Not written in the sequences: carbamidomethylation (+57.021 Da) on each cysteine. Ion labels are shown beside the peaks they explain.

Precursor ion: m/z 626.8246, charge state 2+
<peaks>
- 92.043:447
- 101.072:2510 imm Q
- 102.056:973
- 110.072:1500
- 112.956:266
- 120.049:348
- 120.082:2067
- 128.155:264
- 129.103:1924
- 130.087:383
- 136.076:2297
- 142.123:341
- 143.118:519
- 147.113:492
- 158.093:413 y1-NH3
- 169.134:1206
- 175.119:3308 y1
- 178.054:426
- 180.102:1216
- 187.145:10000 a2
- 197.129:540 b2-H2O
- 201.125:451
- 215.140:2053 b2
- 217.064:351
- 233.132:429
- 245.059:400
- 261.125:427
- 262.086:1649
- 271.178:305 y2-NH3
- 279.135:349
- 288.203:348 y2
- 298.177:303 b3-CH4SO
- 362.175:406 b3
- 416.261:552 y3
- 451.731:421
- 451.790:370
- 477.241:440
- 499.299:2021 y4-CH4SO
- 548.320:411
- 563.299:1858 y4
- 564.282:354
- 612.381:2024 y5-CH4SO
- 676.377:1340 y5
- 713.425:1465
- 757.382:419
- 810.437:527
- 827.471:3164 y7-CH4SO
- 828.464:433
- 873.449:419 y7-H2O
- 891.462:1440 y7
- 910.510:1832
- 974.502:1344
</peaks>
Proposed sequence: TLM(+15.99)NTIM(+15.99)QLR
Estimated confidence: 0.99
Molecular formula: C51H93N15O17S2
Calculated mass: 1251.6315 Da
Precursor error: +2.5 ppm
Bond coverage: 7 of 9
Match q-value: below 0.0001
Precursor neutral mass: 1251.635 Da

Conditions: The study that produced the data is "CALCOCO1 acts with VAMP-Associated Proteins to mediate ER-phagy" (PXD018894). Organism: Homo sapiens. The sample: strain: Flp-In T-REx HEK293; material: cell lysate; genotype: stable expression of EGFP-CALCOCO1; treatment: bait: EGFP-CALCOCO1; extract: GFP immunoprecipitate. Digestion was done with trypsin. Spectra were acquired by HCD fragmentation; the instrument was Q Exactive.